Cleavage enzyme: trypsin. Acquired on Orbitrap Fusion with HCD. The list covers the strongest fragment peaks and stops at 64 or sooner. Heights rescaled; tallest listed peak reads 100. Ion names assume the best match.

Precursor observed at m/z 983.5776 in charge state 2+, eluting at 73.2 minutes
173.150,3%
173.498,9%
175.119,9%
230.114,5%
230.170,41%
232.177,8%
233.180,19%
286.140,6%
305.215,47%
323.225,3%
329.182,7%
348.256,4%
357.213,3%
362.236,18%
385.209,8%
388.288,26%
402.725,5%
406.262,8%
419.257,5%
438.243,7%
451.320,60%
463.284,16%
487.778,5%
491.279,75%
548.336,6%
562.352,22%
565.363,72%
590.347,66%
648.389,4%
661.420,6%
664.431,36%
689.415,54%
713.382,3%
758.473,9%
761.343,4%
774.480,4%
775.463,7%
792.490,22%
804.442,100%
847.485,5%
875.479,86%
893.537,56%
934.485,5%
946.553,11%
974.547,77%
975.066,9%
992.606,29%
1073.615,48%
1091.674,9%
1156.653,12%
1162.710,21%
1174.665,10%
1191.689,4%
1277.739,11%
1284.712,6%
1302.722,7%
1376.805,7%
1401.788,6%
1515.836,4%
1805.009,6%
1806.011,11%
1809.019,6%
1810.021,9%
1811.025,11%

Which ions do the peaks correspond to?
451.320: y1 +K[+304.2071]; 565.363: y2 +N; 664.431: y3 +V; 792.490: y4 +Q; 893.537: y5 +T; 992.606: y6 +V; 1091.674: y7 +V; 1162.710: y8 +A; 1277.739: y9 +D; 1376.805: y10 +V; 362.236: b1 +[+304.2071]-G; 491.279: b2 +E; 590.347: b3 +V; 689.415: b4 +V; 804.442: b5 +D; 875.479: b6 +A; 974.547: b7 +V; 1073.615: b8 +V; 1174.665: b9 +T; 1302.722: b10 +Q; 1401.788: b11 +V; 1515.836: b12 +N; 548.336: y2-NH3; 774.480: y4-H2O; 775.463: y4-NH3; 1156.653: b9-H2O; 1284.712: b10-H2O; 463.284: a2; 562.352: a3; 661.420: a4; 847.485: a6; 946.553: a7; 975.066: p-NH3++; 230.114: internal TQ; 286.140: internal VDA; 329.182: internal VTQ; 385.209: internal VVDA; 305.215: whole tag

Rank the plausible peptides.
[+304.2071]-GEVVDAVVTQVNK[+304.2071] (confidence 0.99)

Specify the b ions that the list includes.
b1, b2, b3, b4, b5, b6, b7, b8, b9, b10, b11 and b12.

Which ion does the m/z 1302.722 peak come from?
The peak at m/z 1302.722 comes from b10, that is, the first 10 residues (GEVVDAVVTQ), charge 1+.

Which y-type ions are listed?
y1, y2, y3, y4, y5, y6, y7, y8, y9 and y10.

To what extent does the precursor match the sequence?
From the calculated m/z, 983.5769, an error of +0.7 ppm follows.